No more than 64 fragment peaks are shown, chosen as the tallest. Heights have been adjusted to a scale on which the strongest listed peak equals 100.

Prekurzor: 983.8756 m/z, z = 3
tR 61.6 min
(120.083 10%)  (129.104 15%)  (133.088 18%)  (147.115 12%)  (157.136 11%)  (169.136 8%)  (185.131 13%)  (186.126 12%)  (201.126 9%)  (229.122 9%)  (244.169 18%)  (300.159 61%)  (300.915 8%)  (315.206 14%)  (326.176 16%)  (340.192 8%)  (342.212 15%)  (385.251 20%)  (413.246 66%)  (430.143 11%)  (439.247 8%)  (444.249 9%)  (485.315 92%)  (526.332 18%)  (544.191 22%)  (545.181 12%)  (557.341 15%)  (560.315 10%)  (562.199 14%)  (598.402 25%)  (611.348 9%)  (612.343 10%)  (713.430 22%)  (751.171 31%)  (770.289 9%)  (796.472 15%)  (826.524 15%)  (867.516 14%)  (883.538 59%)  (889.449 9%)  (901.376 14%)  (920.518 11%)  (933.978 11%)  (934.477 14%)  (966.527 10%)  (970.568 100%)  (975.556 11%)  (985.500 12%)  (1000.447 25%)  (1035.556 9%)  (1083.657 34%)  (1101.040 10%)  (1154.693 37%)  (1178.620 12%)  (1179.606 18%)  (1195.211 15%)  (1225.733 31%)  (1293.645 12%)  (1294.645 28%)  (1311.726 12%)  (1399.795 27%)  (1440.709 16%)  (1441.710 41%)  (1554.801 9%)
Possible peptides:
- EGGGM(+15.99)NPELVGKPVETLAAISGLDIPAGIK, probability 90%
PTMs: oxidation on M5; Calculated mass: 2948.5529 Da; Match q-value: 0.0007; Taxon: Brochothrix thermosphacta; Measured neutral mass: 2948.605 Da
Assignments: 129.104: y1-18 | 147.115: y1 | 157.136: int LA-28 | 185.131: int LA | 186.126: int GK | 201.126: int IS | 229.122: int VE | 326.176: int PVE | 340.192: int PEL | 430.143: b5-18 | 485.315: y5 | 544.191: b6-18 | 545.181: b6-17 | 562.199: b6 | 598.402: y6 | 611.348: int PVETLA | 713.430: y7 | 770.289: b8-18 | 826.524: y8 | 883.538: y9 | 889.449: b18-18^2+ | 901.376: b9 | 933.978: b19^2+ | 934.477: b19^2+ isotope | 970.568: y10 | 1000.447: b10 | 1083.657: y11 | 1154.693: y12 | 1225.733: y13

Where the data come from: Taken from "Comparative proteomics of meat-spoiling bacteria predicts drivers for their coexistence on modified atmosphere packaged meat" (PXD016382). Sample conditions: material: bacterial cells; medium: meat simulation medium; time: exponential growth phase. The proteins were cleaved with trypsin. Fragmentation was carried out by HCD, with Q Exactive HF-X as the instrument.